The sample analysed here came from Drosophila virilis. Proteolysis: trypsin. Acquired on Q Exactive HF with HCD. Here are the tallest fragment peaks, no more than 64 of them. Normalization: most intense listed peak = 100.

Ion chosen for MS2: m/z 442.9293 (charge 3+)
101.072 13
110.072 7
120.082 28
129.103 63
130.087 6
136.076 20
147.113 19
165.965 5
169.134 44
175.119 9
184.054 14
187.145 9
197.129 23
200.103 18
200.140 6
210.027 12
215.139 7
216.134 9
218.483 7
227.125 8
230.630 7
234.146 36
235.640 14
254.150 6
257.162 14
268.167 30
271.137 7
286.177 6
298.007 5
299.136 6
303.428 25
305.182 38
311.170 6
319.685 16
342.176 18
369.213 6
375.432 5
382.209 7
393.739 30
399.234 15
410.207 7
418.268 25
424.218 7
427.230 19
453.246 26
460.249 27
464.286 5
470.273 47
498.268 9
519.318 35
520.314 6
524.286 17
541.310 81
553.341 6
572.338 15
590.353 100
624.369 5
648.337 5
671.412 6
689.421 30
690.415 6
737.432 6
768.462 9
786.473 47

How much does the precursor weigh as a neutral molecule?
(m/z − 1.00728) × 3 = 1325.766 Da.

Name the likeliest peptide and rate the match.
* AKAQAAPVATLASK - 99%

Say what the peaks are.
| m/z | ion |
|---|---|
| 590.353 | y6 |
| 541.310 | b6 |
| 129.103 | y1-H2O |
| 470.273 | b5 |
| 786.473 | y8 |
| 169.134 | internal PV-CO |
| 305.182 | y3 |
| 234.146 | y2 |
| 519.318 | y5 |
| 268.167 | internal APV |
| 393.739 | y8^2 |
| 689.421 | y7 |
| 453.246 | b5-NH3 |
| 418.268 | y4 |
| 197.129 | internal PV |
| 147.113 | y1 |
| 342.176 | internal AQAA |
| 200.103 | internal AQ |
| 524.286 | b6-NH3 |
| 319.685 | b7^2 |
| 399.234 | b4 |
| 572.338 | y6-H2O |
| 235.640 | b5^2 |
| 101.072 | Imm-Q |
| 768.462 | y8-H2O |
| 187.145 | internal TL-CO |
| 216.134 | y2-H2O |
| 227.125 | b5-NH3^2 |
| 215.139 | internal TL |
| 382.209 | b4-NH3 |
| 130.087 | y1-NH3 |
| 737.432 | b8 |
| 671.412 | y7-H2O |
| 200.140 | b2 |
| 369.213 | internal PVAT |
| 286.177 | internal ATL |
| 311.170 | b7-NH3^2 |
| 254.150 | b3-NH3 |

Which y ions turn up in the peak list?
y1, y2, y3, y4, y5, y6, y7 and y8.

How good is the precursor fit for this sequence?
Calculated m/z 442.9295 implies an error of -0.5 ppm.

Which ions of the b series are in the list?
b2, b4, b5, b6, b7 and b8.